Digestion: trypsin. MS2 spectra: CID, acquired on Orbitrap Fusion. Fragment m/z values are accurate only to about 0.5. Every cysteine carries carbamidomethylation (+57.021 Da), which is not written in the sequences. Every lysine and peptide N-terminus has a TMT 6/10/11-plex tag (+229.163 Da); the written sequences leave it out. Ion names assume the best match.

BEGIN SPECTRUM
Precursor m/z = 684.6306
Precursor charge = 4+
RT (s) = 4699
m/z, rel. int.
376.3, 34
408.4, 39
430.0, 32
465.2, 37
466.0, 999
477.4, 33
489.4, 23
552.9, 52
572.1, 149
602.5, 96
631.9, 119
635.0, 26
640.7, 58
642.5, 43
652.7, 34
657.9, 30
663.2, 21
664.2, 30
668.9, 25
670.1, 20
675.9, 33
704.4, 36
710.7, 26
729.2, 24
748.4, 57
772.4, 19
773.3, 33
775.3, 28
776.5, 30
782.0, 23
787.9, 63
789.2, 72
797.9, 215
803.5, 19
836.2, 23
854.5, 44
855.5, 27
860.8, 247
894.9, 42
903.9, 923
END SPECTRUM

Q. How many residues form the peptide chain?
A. It has 18 residues.

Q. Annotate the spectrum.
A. y6 (704.4), y12 2+ (797.9), y14 2+ +PD (903.9), b4 2+ (466.0), b6 2+ +PD (572.1), y9-NH3 2+ or y9-H2O 2+ (631.9)

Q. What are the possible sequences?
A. VKEDPDQGESMKPLTFAR
Match confidence: firm